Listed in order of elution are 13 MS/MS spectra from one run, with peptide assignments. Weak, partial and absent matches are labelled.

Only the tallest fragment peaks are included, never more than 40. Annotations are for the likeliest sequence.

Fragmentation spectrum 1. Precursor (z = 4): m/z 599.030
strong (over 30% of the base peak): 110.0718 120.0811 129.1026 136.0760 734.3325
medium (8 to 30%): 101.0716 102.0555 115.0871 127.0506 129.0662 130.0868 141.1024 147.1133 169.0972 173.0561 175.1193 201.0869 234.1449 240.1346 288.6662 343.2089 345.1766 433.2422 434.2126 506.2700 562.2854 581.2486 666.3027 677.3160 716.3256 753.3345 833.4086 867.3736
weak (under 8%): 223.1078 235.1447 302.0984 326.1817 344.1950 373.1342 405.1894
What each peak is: {"y1": 147.1133, "y2": 234.1449, "y4": 433.2422, "y5": 562.2854, "y6": 677.3160, "y7": 734.3325, "y8": 833.4086, "y1-H2O": 129.1026, "y1-NH3": 130.0868, "y3-H2O": 344.1950, "y3-NH3": 345.1766, "y7-H2O": 716.3256, "GD internal": 173.0561, "EA internal": 201.0869, "GDE internal": 302.0984, "GDEA internal": 373.1342, "imm. Q": 101.0716, "imm. E": 102.0555, "imm. H": 110.0718, "imm. Y": 136.0760}
Top candidate: [+42.0106]-HQGVMVGMGQKDSYVGDEAQSK
Assignment confidence: highly likely, 90%
PTMs: acetylation on the N-terminus; Measured neutral mass: 2392.091 Da

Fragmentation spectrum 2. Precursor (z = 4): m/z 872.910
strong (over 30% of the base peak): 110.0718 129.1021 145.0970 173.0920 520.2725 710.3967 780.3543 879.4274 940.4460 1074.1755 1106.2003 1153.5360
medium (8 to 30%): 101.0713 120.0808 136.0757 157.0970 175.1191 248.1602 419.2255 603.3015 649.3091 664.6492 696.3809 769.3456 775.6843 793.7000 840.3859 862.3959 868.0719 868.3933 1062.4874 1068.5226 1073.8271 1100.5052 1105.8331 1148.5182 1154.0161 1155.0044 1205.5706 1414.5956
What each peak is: {"y2": 248.1602, "y4": 419.2255, "y5": 520.2725, "y6": 649.3091, "y7": 780.3543, "y8": 879.4274, "y22^2+": 1153.5360, "y30^3+": 1073.8271, "y31^3+": 1106.2003, "b2": 173.0920, "b22^2+": 1148.5182, "y1-H2O": 129.1021, "y8-NH3": 862.3959, "a2": 145.0970, "precursor-H2O^4+": 868.3933, "imm. H": 110.0718, "imm. Y": 136.0757}
Top candidate: TAPSGSEYRHPGASDRPQ[+0.9840]PTAMNSIVMETGNTK
Assignment confidence: more likely than not, 65%
Other contenders: TAPSGSEYRHPGASDRPQPTAMN[+0.9840]SIVMETGNTK - less likely, 20%
Measured neutral mass: 3487.611 Da

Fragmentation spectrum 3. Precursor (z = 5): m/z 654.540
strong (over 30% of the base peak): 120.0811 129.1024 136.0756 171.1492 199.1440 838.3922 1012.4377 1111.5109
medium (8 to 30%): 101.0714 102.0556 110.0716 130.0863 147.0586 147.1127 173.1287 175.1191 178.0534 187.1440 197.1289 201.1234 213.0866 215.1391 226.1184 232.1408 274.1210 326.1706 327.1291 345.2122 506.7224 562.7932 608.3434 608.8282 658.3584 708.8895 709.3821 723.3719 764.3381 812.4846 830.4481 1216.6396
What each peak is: {"y1": 147.1127, "y3": 345.2122, "y7": 812.4846, "y11": 1216.6396, "y11^2+": 608.8282, "y12^2+": 658.3584, "y13^2+": 708.8895, "y1-H2O": 129.1024, "y1-NH3": 130.0863, "imm. Q": 101.0714, "imm. E": 102.0556}
Top candidate: LKQAIEEEGGDPDNIELTVSTDTPNKKPTK isolated at M+1
Assignment confidence: about even, 60%
Other contenders: another sequence or form - about even, 40%
Measured neutral mass: 3267.664 Da (M+1 peak)

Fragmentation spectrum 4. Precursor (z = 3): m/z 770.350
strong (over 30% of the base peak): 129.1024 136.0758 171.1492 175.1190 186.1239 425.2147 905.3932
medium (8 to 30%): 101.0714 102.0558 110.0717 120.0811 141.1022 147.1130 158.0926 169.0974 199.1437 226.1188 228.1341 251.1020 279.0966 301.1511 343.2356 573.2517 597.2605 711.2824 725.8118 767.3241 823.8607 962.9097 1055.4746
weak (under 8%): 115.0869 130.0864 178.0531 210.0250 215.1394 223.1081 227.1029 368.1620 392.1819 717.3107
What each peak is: {"y1": 175.1190, "y3": 425.2147, "y5": 597.2605, "y9^2+": 573.2517, "y12^2+": 767.3241, "y13^2+": 823.8607, "y14^2+": 905.3932, "y15^2+": 962.9097, "y17^2+": 1055.4746, "b2": 199.1437, "y1-NH3": 158.0926, "a2": 171.1492, "GK internal": 186.1239, "SY-CO internal": 223.1081, "SY internal": 251.1020, "DY internal": 279.0966, "GKD internal": 301.1511, "DYL internal": 392.1819, "imm. Y": 136.0758}
Top candidate: VVGKDYLLC[+57.0215]DYNRDGDSYR isolated at M+1
Assignment confidence: highly likely, 90%
PTMs: carbamidomethylation on C9; Measured neutral mass: 2308.028 Da (M+1 peak)

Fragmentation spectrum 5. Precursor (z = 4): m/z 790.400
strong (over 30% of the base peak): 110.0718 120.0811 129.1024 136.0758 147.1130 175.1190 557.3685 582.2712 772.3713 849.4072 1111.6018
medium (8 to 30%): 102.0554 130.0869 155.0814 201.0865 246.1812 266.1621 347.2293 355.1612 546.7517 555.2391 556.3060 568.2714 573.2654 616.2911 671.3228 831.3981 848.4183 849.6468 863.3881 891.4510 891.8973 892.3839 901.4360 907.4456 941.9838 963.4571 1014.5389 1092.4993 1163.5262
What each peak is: {"y1": 147.1130, "y2": 246.1812, "y3": 347.2293, "y5": 557.3685, "y10": 1014.5389, "y11": 1111.6018, "y11^2+": 556.3060, "y17^2+": 891.4510, "y18^2+": 941.9838, "b8": 963.4571, "b9": 1092.4993, "b9^2+": 546.7517, "b10": 1163.5262, "b10^2+": 582.2712, "y1-H2O": 129.1024, "y1-NH3": 130.0869, "b10-H2O^2+": 573.2654, "PG internal": 155.0814, "EA internal": 201.0865, "HK internal": 266.1621, "PPGSSE internal": 555.2391, "imm. E": 102.0554, "imm. H": 110.0718, "imm. F": 120.0811}
Top candidate: FDKRSEAEEAITSFNGHKPPGSSEPITVK
Assignment confidence: highly likely, 90%
PTMs: none; Measured neutral mass: 3157.571 Da

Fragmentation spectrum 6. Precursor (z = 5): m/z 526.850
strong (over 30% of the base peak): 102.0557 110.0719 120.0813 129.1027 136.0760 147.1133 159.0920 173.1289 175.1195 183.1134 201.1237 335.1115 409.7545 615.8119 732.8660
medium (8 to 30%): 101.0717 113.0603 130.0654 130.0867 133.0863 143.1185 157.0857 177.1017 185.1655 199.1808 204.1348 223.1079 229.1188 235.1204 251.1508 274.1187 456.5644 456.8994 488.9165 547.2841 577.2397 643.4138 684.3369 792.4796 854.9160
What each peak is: {"y1": 175.1195, "y6^2+": 409.7545, "y8^2+": 547.2841, "y9^2+": 615.8119, "y10^2+": 684.3369, "y10^3+": 456.5644, "y11^2+": 732.8660, "y11^3+": 488.9165, "y13^2+": 854.9160, "b5-H2O": 577.2397, "a2": 223.1079, "TV-CO internal": 173.1289, "TV-H2O internal": 183.1134, "TV internal": 201.1237, "VE internal": 229.1188, "PH internal": 235.1204, "SW internal": 274.1187, "imm. E": 102.0557, "imm. H": 110.0719, "imm. F": 120.0813, "imm. Y": 136.0760, "imm. W": 159.0920, "y10^3+ isotope": 456.8994}
Top candidate: YSWGTVEVEN[+0.9840]PHHC[+57.0215]DFLNLRR
Assignment confidence: highly likely, 90%
PTMs: deamidation on N10 and carbamidomethylation on C14; Measured neutral mass: 2629.214 Da

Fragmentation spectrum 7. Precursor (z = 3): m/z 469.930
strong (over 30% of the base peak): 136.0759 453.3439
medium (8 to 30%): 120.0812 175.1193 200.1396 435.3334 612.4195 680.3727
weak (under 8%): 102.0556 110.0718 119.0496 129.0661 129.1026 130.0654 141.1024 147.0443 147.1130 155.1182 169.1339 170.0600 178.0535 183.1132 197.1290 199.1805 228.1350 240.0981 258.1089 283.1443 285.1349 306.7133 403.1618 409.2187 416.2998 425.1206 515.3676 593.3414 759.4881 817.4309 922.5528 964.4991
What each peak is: {"y1": 175.1193, "y3": 416.2998, "y4": 515.3676, "y5": 612.4195, "y5^2+": 306.7133, "y6": 759.4881, "y7": 922.5528, "b2": 228.1350, "a2": 200.1396, "imm. E": 102.0556, "imm. F": 120.0812, "imm. Y": 136.0759}
Top candidate: NIEQYFPVLKR isolated at M+1
Assignment confidence: highly likely, 85%
Other contenders: another sequence or form - less likely, 15%
PTMs: none; Measured neutral mass: 1406.768 Da (M+1 peak)

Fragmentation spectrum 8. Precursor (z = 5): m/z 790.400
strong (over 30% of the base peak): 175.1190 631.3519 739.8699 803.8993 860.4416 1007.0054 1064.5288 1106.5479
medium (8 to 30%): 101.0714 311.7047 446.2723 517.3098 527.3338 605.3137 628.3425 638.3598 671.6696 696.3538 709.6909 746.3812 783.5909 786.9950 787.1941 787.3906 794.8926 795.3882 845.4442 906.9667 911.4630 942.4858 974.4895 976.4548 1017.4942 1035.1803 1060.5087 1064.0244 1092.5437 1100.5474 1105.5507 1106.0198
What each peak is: {"y1": 175.1190, "y4": 446.2723, "y5": 517.3098, "y6": 631.3519, "y7": 746.3812, "y8": 845.4442, "y12^2+": 696.3538, "y13^2+": 739.8699, "y14^2+": 803.8993, "y15^2+": 860.4416, "y26^3+": 1017.4942, "y27^3+": 1060.5087, "b4": 527.3338, "b14^2+": 906.9667, "b15^2+": 942.4858, "b16^2+": 1007.0054, "b16^3+": 671.6696, "b17^2+": 1064.0244, "b17^3+": 709.6909, "y14-H2O^2+": 794.8926, "y14-NH3^2+": 795.3882, "b5-H2O^2+": 311.7047, "b18-H2O^2+": 1105.5507, "imm. Q": 101.0714, "b17^2+ isotope": 1064.5288}
Top candidate: LREKLQEEMLQREEAENTLQSFRQDVDNASLAR isolated at M+1
Assignment confidence: highly likely, 90%
PTMs: none; Measured neutral mass: 3946.964 Da (M+1 peak)

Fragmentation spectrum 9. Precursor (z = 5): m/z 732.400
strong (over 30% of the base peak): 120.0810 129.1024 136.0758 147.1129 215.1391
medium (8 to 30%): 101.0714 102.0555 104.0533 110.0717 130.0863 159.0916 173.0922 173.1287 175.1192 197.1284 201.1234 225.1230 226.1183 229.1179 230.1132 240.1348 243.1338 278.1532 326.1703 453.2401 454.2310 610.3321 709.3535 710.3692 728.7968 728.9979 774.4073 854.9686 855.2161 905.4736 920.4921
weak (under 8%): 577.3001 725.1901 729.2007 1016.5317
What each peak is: {"y1": 147.1129, "y2": 278.1532, "y5": 577.3001, "y8": 920.4921, "y13^2+": 774.4073, "y17^2+": 1016.5317, "b2": 243.1338, "y1-H2O": 129.1024, "y1-NH3": 130.0863, "y12-NH3^2+": 709.3535, "b2-H2O": 225.1230, "b3-H2O": 326.1703, "b4-H2O": 454.2310, "a1": 102.0555, "a2": 215.1391, "precursor-NH3^5+": 728.7968, "imm. Q": 101.0714, "imm. M": 104.0533, "precursor-NH3^5+ isotope": 728.9979, "precursor-NH3^5+ 2nd isotope": 729.2007}
Top candidate: ELTQIKQKVDSLLENLEKIEKEQSKQAVEMK isolated at M+1
Assignment confidence: less likely, 35%
Other contenders: ELTQIKQ[+0.9840]KVDSLLENLEKIEKEQSKQAVEMK - less likely, 10%; ELTQIKQKVDSLLEN[+0.9840]LEKIEKEQSKQAVEMK - less likely, 10%; another sequence or form - about even, 45%
Measured neutral mass: 3656.964 Da (M+1 peak)

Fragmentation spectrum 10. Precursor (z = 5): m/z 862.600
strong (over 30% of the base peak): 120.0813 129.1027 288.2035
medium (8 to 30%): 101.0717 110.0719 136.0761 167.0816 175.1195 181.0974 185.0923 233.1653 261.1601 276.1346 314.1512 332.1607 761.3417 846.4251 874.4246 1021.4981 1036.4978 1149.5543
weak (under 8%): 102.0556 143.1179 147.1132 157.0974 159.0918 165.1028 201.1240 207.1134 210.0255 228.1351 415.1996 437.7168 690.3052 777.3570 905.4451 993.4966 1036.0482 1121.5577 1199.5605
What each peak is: {"y1": 175.1195, "y2": 288.2035, "y6": 777.3570, "y7": 905.4451, "y8": 1036.4978, "b5": 690.3052, "b6": 761.3417, "b7": 874.4246, "b7^2+": 437.7168, "b8": 1021.4981, "b9": 1149.5543, "a8": 993.4966, "a9": 1121.5577, "PS-CO internal": 157.0974, "PS-H2O internal": 167.0816, "PS internal": 185.0923, "SI internal": 201.1240, "LF-CO internal": 233.1653, "LF internal": 261.1601, "FQ internal": 276.1346, "PSF-H2O internal": 314.1512, "PSF internal": 332.1607, "imm. Q": 101.0717, "imm. E": 102.0556, "imm. H": 110.0719, "imm. F": 120.0813}
Top candidate: FRC[+57.0215]PEALFQPSFLGM[+15.9949]ESC[+57.0215]GIHETTFNSIMKC[+57.0215]DVDIR
Assignment confidence: more likely than not, 80%
Other contenders: FRC[+57.0215]PEALFQPSFLGMESC[+57.0215]GIHETTFNSIM[+15.9949]KC[+57.0215]DVDIR - less likely, 5%
Measured neutral mass: 4307.964 Da

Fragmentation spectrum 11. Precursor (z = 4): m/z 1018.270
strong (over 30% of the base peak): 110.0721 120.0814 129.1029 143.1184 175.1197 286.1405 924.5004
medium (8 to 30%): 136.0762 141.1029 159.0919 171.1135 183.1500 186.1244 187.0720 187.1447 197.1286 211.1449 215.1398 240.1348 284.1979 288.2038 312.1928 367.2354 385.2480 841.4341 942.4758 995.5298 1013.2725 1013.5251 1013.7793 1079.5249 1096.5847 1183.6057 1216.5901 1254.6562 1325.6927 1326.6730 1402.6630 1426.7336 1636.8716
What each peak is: {"y1": 175.1197, "y2": 288.2038, "y6": 841.4341, "y7": 942.4758, "y8": 1079.5249, "y9": 1216.5901, "y10": 1402.6630, "b2": 171.1135, "b3": 284.1979, "b4": 385.2480, "b4-H2O": 367.2354, "b23-NH3^2+": 1325.6927, "a2": 143.1184, "precursor-H2O^4+": 1013.5251, "precursor-NH3^4+": 1013.7793, "PI-CO internal": 183.1500, "LT-CO internal": 187.1447, "LT-H2O internal": 197.1286, "PI internal": 211.1449, "LT internal": 215.1398, "imm. H": 110.0721, "imm. F": 120.0814, "imm. Y": 136.0762, "imm. W": 159.0919}
Top candidate: GILTLKYPIEHGIVTNWDDMEKIWHHTFYNELR isolated at M+1
Assignment confidence: highly likely, 90%
PTMs: none; Measured neutral mass: 4069.051 Da (M+1 peak)

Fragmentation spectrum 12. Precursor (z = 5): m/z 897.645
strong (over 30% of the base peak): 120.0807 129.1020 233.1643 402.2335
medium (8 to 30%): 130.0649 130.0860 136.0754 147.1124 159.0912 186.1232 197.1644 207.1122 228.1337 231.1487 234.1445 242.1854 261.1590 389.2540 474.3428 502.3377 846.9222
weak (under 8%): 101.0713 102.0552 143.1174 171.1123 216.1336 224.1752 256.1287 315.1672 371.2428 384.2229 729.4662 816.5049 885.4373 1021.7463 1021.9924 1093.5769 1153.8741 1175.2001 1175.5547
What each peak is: {"y1": 147.1124, "y2": 234.1445, "y4": 402.2335, "y15^2+": 846.9222, "b2": 242.1854, "b3": 389.2540, "b4": 502.3377, "b7": 729.4662, "y1-H2O": 129.1020, "y1-NH3": 130.0860, "y2-H2O": 216.1336, "y4-H2O": 384.2229, "b2-H2O": 224.1752, "b3-H2O": 371.2428, "b3-H2O^2+": 186.1232, "a4": 474.3428, "IG-CO internal": 143.1174, "IG internal": 171.1123, "IGG internal": 228.1337, "LF-CO internal": 233.1643, "PAS internal": 256.1287, "LF internal": 261.1590, "GGLS internal": 315.1672, "imm. Q": 101.0713, "imm. E": 102.0552, "imm. F": 120.0807, "imm. Y": 136.0754, "imm. W": 159.0912}
Top candidate: KLFIGGLSFETTEESLRNYYEQWGKLTDC[+57.0215]VVM[+15.9949]RDPASK
Assignment confidence: highly likely, 90%
PTMs: carbamidomethylation on C29 and oxidation on M32; Measured neutral mass: 4483.189 Da

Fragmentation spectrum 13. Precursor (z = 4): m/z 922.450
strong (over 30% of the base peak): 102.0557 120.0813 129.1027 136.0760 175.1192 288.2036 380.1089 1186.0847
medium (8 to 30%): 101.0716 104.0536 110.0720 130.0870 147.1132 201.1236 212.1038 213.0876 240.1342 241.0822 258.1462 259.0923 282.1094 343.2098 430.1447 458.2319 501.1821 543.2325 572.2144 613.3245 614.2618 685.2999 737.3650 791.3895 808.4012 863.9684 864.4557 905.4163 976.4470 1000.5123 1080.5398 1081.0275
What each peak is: {"y1": 175.1192, "y2": 288.2036, "y15^2+": 863.9684, "y17^2+": 1000.5123, "y18^2+": 1080.5398, "y20^2+": 1186.0847, "GLS-H2O internal": 240.1342, "GLS internal": 258.1462, "imm. E": 102.0557, "imm. H": 110.0720, "imm. F": 120.0813, "imm. Y": 136.0760}
Top candidate: [+43.0058]-RRHVGNRANPDPNC[+57.0215]C[+57.0215]LGVFGLSLYTTERDLR
Assignment confidence: about even, 60%
Other contenders: another sequence or form - about even, 40%
Measured neutral mass: 3685.771 Da

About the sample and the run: Species of origin: Homo sapiens. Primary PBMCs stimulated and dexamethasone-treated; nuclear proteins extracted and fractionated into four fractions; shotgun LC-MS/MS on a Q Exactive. Experimental condition: material: peripheral blood mononuclear cells; treatment: inflammatory stimulation plus dexamethasone; extract: nuclear proteins; method: Q Exactive LC-MS/MS. Proteolytic enzyme: trypsin. The fragments were produced by HCD.